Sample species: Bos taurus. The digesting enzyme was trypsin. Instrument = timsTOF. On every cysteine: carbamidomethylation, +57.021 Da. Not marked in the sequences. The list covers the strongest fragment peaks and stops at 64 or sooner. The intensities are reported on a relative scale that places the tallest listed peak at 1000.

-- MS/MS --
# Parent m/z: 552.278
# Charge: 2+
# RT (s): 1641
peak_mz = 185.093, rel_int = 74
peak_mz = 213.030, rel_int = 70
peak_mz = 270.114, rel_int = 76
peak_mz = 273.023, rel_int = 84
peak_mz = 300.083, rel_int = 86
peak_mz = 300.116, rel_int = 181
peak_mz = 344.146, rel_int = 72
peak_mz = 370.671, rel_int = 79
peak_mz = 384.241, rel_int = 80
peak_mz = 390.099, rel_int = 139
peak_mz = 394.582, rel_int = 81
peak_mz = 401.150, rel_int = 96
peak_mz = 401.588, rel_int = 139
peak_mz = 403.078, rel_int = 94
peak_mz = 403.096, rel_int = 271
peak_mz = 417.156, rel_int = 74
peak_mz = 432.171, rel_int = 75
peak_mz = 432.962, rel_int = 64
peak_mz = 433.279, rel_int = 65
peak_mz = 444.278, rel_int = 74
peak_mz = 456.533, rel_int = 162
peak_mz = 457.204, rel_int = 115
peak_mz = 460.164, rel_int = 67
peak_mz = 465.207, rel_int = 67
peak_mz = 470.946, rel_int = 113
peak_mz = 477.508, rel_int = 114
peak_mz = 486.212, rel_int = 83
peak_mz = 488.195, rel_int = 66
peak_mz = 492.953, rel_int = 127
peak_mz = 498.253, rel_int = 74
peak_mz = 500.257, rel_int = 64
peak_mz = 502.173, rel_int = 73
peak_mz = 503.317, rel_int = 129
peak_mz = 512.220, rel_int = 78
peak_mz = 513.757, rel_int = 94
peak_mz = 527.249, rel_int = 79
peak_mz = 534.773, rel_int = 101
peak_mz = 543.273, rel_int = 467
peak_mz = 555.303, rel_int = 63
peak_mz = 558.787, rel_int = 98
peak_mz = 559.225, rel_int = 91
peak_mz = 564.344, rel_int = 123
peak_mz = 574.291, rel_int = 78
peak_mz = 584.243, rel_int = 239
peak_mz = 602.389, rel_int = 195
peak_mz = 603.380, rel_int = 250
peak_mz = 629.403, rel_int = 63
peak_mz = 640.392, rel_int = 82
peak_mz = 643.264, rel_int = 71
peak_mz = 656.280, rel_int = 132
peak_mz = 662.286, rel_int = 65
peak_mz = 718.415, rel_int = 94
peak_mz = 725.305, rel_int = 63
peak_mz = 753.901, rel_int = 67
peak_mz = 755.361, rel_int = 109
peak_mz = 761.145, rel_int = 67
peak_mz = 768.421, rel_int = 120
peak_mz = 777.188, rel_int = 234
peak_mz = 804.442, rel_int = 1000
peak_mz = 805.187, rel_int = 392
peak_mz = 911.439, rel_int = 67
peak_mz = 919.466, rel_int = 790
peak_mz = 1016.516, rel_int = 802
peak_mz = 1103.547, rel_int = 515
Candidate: SPDSDVAATLK (prob. 0.99)
Modified residues: none
Molecular formula: C46H78N12O19
Calculated mass: 1102.5506 Da
Intensity explained: 45%
Organism: Bos taurus
Ions assigned: 185.093 [b2], 300.116 [b3], 417.156 [DSDV internal], 500.257 [y10-17(2+)], 502.173 [b5], 503.317 [y5], 543.273 [precursor-18(2+)], 602.389 [y6], 725.305 [b8-18], 804.442 [y8], 919.466 [y9], 1016.516 [y10], 1103.547 [precursor]